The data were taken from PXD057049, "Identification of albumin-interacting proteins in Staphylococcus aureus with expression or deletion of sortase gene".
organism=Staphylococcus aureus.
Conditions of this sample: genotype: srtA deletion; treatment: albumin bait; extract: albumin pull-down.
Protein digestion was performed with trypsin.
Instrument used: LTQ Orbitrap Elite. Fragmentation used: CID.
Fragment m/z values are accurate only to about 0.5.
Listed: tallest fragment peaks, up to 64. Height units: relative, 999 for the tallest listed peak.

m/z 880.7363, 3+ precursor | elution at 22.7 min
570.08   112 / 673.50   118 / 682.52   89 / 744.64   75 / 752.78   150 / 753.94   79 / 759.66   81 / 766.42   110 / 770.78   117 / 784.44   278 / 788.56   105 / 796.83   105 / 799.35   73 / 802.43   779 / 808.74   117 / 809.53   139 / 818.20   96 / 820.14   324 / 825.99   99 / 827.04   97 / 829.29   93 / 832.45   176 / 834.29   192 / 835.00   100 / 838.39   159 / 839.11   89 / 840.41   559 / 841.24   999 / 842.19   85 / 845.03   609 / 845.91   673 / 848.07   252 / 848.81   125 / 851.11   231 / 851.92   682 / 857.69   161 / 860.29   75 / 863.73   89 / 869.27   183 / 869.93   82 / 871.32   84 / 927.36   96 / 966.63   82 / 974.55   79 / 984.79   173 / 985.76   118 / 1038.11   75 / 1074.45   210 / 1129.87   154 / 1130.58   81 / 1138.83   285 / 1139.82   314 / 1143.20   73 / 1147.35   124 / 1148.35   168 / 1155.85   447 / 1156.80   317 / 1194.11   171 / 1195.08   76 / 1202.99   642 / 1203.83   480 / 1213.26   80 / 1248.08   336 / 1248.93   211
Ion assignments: no assignments
Call: unidentified
Observed mass: 2639.187 Da